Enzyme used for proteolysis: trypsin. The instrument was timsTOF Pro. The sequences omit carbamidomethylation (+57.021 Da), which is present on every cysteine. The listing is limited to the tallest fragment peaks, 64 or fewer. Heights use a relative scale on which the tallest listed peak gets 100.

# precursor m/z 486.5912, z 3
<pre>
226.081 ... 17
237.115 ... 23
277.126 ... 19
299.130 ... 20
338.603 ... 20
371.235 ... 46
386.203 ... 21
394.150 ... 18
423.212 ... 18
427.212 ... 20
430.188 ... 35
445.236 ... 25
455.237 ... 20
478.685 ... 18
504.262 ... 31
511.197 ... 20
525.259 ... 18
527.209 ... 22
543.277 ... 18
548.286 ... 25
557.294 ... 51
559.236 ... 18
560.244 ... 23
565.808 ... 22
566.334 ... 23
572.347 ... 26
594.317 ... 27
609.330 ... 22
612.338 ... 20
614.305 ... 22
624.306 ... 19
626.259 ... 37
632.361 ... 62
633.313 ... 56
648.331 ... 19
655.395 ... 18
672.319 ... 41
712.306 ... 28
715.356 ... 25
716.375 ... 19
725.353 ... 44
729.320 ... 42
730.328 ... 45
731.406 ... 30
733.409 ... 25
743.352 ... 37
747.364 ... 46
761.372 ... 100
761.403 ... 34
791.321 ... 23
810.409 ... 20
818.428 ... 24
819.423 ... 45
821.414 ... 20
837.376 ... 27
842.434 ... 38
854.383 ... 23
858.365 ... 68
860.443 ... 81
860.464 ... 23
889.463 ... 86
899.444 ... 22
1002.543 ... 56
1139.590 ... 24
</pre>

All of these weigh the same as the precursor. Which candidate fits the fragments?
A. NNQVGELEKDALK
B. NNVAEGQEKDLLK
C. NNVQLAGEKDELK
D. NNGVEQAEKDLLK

(C)

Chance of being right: 0.99
Matched peaks: 504.26 is y4 | 632.36 is y5 | 761.40 is y6 | 818.43 is y7 | 889.46 is y8 | 445.24 is y8++ | 1002.54 is y9 | 565.81 is y10++ | 371.24 is y3-H2O | 557.29 is y10-NH3++ | 386.20 is AGEK internal